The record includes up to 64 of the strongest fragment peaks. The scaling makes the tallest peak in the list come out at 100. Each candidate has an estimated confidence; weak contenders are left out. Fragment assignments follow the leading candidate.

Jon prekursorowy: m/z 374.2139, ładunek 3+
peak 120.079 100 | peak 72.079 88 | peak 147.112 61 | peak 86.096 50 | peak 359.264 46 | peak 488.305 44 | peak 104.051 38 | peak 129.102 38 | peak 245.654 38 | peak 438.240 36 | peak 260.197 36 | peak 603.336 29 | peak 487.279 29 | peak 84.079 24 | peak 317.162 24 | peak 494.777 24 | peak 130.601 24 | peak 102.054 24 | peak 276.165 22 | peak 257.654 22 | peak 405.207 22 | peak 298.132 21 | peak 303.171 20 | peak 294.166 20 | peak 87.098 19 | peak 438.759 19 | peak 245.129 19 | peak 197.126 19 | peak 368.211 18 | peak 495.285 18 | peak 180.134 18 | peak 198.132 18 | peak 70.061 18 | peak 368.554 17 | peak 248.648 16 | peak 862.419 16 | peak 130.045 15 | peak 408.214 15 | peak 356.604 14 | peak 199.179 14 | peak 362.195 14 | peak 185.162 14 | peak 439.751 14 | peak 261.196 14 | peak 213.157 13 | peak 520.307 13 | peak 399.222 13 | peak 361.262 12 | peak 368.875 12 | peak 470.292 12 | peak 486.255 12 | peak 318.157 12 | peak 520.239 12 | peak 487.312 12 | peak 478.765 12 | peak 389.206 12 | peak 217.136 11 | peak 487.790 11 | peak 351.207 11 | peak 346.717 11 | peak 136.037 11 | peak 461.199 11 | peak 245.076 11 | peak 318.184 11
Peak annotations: 147.11 [y1 +K], 260.20 [y2 +I], 130.60 [y2 2+], 359.26 [y3 +V], 180.13 [y3 2+], 488.31 [y4 +E], 603.34 [y5 +D], 487.28 [y8 2+ +KEI], 276.17 [b2 +FK], 405.21 [b3 +E], 317.16 [b5 2+ +ID], 129.10 [y1-H2O], 470.29 [y4-H2O], 478.77 [b8-H2O 2+], 368.21 [p-H2O 3+], 185.16 [int(VI-CO)], 213.16 [int(VI)], 245.08 [int(DE)], 486.26 [int(KEID)], 72.08 [V immonium], 84.08 [K-NH3 immonium], 86.10 [L/I immonium], 102.05 [E immonium], 120.08 [F immonium]
Possible identities:
#1 FKEIDEVIK (confidence 99%)
Mods: none | Chemical formula: C52H85N11O16 | Calculated monoisotopic mass: 1119.6176 Da | Error: +2.0 ppm | Measured neutral mass: 1119.620 Da | Order taken from the database: none

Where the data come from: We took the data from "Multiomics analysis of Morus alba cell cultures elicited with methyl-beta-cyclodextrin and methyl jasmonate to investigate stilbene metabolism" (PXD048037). The sample was sourced from Morus alba. Recorded for this sample: material: suspension culture cells; extract: total protein, phenol extraction, tryptic digest; treatment: control (unelicited); time: 24 h. Protein cleavage by trypsin. The fragmentation method was CID, and the measurements were made on 6550 iFunnel Q-TOF LC/MS.